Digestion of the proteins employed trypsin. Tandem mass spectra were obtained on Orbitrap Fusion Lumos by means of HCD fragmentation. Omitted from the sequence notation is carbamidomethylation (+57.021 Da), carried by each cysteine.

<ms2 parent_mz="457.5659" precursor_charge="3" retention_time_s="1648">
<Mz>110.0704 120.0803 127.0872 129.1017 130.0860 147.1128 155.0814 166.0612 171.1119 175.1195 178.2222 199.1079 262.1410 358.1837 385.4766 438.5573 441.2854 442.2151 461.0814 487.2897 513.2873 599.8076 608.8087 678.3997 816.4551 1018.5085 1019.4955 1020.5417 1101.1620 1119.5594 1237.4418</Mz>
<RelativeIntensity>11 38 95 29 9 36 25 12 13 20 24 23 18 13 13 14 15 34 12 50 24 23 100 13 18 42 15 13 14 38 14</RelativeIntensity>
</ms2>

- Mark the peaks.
  127.0872 a2, 129.1017 y1-H2O, 130.0860 y1-NH3, 147.1128 y1, 155.0814 b2, 171.1119 int. PT-CO, 199.1079 int. PT, 262.1410 y2, 438.5573 y12+++, 487.2897 y4, 599.8076 y11-H2O++, 608.8087 y11++, 816.4551 y7, 1018.5085 y9, 1119.5594 y10

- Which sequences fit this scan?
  {"GPPTSDSELPKDK": "confident, 99%"}